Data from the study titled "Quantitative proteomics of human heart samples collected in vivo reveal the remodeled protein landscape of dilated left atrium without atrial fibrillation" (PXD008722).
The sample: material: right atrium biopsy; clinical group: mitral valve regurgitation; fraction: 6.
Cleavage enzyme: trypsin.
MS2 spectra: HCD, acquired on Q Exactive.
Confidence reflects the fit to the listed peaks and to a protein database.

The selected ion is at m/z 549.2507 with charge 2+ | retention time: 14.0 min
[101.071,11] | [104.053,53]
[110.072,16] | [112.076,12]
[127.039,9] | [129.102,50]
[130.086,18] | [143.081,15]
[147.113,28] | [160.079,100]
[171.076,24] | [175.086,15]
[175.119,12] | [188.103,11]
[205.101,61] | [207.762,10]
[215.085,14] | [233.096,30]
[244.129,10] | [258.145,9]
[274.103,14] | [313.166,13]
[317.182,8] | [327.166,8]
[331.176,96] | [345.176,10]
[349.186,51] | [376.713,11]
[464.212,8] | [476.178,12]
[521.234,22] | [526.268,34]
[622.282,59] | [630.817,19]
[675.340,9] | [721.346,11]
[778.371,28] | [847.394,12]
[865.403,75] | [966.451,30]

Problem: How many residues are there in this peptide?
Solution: Number of residues: 10.

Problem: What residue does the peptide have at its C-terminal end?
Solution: K, lysine.

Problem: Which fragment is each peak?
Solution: 331.176 is y2-H2O | 865.403 is y8 | 205.101 is a2 | 622.282 is y5 | 104.053 is imm M | 349.186 is y2 | 129.102 is y1-H2O | 233.096 is b2 | 966.451 is y9 | 147.113 is y1 | 778.371 is y7 | 521.234 is y4 | 130.086 is y1-NH3 | 215.085 is b2-H2O | 274.103 is int(TGD) | 476.178 is int(TGDW[+15.9949]) | 847.394 is y8-H2O | 721.346 is y6 | 244.129 is int(SGV) | 345.176 is int(TSGV) | 258.145 is int(GVT) | 464.212 is y3

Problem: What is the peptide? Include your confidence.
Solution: MTSGVTGDW[+15.9949]K (probable)

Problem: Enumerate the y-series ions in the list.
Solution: y1, y2, y3, y4, y5, y6, y7, y8 and y9.